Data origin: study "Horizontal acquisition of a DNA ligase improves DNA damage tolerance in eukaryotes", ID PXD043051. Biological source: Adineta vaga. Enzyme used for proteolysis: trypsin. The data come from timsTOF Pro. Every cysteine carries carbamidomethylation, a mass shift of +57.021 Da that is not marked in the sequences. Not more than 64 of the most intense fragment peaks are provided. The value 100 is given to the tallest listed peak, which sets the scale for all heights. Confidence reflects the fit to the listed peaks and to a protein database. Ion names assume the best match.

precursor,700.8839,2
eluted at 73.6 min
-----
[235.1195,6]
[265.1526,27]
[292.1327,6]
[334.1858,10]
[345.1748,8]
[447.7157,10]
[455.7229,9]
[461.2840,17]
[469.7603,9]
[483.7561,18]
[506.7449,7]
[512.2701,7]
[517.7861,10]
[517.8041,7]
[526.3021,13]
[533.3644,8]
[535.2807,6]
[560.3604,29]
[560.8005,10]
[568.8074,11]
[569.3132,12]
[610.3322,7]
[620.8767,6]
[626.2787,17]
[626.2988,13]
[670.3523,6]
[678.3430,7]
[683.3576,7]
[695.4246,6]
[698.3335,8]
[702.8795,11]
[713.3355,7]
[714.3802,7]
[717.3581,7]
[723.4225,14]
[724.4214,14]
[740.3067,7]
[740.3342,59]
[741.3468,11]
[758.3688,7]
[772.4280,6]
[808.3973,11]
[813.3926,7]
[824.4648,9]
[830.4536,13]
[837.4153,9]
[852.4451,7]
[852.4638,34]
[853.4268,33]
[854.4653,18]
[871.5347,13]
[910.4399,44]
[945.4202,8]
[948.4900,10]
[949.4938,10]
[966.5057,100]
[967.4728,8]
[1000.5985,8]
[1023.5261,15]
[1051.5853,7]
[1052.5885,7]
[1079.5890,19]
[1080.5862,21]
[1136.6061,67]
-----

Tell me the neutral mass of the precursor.
Using (m/z − 1.00728) × 2, the mass is 1399.753 Da.

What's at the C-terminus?
V (valine).

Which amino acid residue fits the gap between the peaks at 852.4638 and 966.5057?
The two peaks differ by 114.0419; this matches asparagine (N), residue mass 114.0429.

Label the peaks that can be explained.
265.1526	y2
678.3430	y6
461.2840	b4
560.3604	b5
723.4225	b6
852.4638	b7
966.5057	b8
483.7561	b8(2+)
1079.5890	b9
1136.6061	b10
568.8074	b10(2+)
948.4900	b8-H2O
949.4938	b8-NH3
695.4246	a6
824.4648	a7
334.1858	int. PHV
740.3342	int. PHVYEN
569.3132	b10(2+) isotope
1080.5862	b9 isotope

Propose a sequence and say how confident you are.
  LLPHVYENIGFV (confidence 99%)

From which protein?
60S acidic ribosomal protein P0 (OKA104_LOCUS18541, A0A819BTE4, Adineta steineri), residues 78 to 89 (shared; other genes: 6).

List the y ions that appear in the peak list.
y2 and y6.

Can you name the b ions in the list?
b4, b5, b6, b7, b8, b9 and b10.